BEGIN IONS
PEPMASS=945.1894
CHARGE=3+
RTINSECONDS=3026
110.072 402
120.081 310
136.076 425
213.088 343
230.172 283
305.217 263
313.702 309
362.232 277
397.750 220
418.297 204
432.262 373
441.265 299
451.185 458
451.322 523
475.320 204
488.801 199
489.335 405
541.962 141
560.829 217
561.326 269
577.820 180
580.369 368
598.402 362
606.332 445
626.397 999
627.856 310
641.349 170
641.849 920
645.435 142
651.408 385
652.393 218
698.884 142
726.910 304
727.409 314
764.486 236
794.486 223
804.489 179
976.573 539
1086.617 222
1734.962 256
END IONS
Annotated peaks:
- y1 +K[TMTpro], 451.32
- y2 +E, 580.37
- y3 +A, 651.41
- y4 +L, 764.49
- y6 +PD, 976.57
- b1 +[TMTpro]-L, 418.30
- b2 +A, 489.34
- b3 +H, 626.40
- b3²⁺, 313.70
- b4²⁺ +P, 362.23
- b5 +A, 794.49
- b5²⁺, 397.75
- b6²⁺ +S, 441.27
- b8²⁺ +LC[Carbamidomethyl], 577.82
- b9²⁺ +G, 606.33
- b10²⁺ +A, 641.85
- b12²⁺ +LG, 726.91
- b6-H2O²⁺, 432.26
- b7-H2O²⁺, 488.80
- a3, 598.40
- int(PD), 213.09
- imm(H), 110.07
- imm(Y), 136.08
- whole tag, 305.22
- b12²⁺+i, 727.41
Interpretation: [TMTpro]-LAHPASLC[Carbamidomethyl]GALGYLEPDLAEK[TMTpro]
ID confidence: 99%
Modifications: a TMTpro tag on the N-terminus, carbamidomethylation on C8 and a TMTpro tag on K21
Calculated mass: 2832.5341 Da
Error: +4.3 ppm
Matched intensity: 73%
Backbone bonds with an ion: 15 of 20
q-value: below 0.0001
Protein's organism: Mus musculus
Neutral mass: 2832.546 Da

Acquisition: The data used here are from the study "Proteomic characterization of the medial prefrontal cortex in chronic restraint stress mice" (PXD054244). Sample organism: Mus musculus. Medial prefrontal cortex lysed in SDS buffer with protease inhibitors, reduced with DTT, alkylated with iodoacetamide, acetone precipitated, digested, TMT labelled; LC-MS/MS on Orbitrap Fusion Lumos. Experimental condition: material: medial prefrontal cortex. For digestion, trypsin was used. What were the spectra measured on? Orbitrap Fusion Lumos.